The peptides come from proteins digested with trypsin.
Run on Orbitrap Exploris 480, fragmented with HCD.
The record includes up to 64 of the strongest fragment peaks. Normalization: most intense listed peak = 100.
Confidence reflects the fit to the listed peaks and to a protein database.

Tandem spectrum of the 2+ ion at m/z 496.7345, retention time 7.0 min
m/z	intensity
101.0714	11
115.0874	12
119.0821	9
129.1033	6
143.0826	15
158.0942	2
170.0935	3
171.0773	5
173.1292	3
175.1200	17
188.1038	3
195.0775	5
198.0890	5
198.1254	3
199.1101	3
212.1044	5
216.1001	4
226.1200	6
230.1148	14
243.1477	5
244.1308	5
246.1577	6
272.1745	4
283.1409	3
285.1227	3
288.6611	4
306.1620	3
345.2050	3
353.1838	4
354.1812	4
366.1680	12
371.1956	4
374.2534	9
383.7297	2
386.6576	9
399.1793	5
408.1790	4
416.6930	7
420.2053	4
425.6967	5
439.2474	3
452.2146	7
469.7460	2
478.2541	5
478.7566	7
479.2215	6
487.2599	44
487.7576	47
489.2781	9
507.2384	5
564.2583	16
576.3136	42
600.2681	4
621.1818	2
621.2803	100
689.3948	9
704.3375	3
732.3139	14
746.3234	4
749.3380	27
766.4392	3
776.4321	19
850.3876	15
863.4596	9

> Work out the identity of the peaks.
621.2803 (y6+), 749.3380 (y7+), 175.1200 (y1+), 564.2583 (y5+), 143.0826 (b2+), 850.3876 (y8+), 230.1148 (internal TQ), 732.3139 (y7-NH3+), 366.1680 (y7-H2O++), 115.0874 (a2+), 101.0714 (imm(Q)), 416.6930 (y8-H2O++), 452.2146 (y9-H2O++), 226.1200 (b3-H2O+), 425.6967 (y8++), 212.1044 (internal TQ-H2O), 507.2384 (y4+), 244.1308 (b3+), 354.1812 (b4-H2O+), 420.2053 (y3+), 306.1620 (y2+), 158.0942 (y1-NH3+)

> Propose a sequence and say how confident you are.
AATQGGSNMR
Match probability: 99%
Looks chimeric with: QSSISDAKR/2 at m/z 496.26, with 216.1001 (b2+), 374.2534 (y3+), 489.2781 (y4+), 576.3136 (y5+), 689.3948 (y6+), 776.4321 (y7+), 863.4596 (y8+)